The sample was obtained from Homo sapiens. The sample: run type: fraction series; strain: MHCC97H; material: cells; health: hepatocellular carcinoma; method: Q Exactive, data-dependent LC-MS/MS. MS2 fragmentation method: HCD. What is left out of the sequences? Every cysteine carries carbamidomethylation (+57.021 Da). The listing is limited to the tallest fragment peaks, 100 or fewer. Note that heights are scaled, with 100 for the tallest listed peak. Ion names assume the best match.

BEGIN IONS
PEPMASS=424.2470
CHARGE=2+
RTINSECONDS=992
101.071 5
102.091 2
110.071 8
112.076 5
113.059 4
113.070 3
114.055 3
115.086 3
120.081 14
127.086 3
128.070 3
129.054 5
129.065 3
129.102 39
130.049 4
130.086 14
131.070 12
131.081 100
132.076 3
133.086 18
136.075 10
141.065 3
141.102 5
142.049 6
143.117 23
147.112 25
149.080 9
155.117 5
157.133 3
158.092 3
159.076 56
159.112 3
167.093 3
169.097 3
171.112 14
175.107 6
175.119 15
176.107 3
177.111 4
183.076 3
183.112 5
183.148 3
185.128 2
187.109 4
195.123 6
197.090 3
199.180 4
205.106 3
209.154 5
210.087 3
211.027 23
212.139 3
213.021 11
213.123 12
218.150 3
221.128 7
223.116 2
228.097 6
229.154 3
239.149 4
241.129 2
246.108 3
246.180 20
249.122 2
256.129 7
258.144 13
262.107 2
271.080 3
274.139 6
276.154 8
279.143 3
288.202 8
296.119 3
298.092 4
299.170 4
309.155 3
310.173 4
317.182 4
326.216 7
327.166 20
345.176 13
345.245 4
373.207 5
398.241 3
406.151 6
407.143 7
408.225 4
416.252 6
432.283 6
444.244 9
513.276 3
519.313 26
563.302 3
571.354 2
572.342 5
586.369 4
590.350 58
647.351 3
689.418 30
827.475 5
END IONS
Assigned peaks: y1 at 147.112, y2 at 246.180, y3 at 345.245, y4 at 432.283, y5 at 519.313, y6 at 590.350, y7 at 689.418, b2 at 159.076, b3 at 258.144, y1-H2O at 129.102, y1-NH3 at 130.086, y2-NH3 at 229.154, y6-H2O at 572.342, b2-H2O at 141.065, a2 at 131.081, int. AV-CO at 143.117, int. SV-CO at 159.112, int. SV-H2O at 169.097, int. AV at 171.112, int. SV at 187.109, int. ASS-H2O at 228.097, int. ASS at 246.108, int. SSV-H2O at 256.129, int. SSV at 274.139, int. VASS at 345.176, int. SSVV at 373.207
First choice: SAVASSVVK [0.99]
Elemental formula: C36H66N10O13; Share of listed intensity explained: 55%; Bonds covered: 7 of 8; Organism: Homo sapiens; Precursor neutral mass: 846.479 Da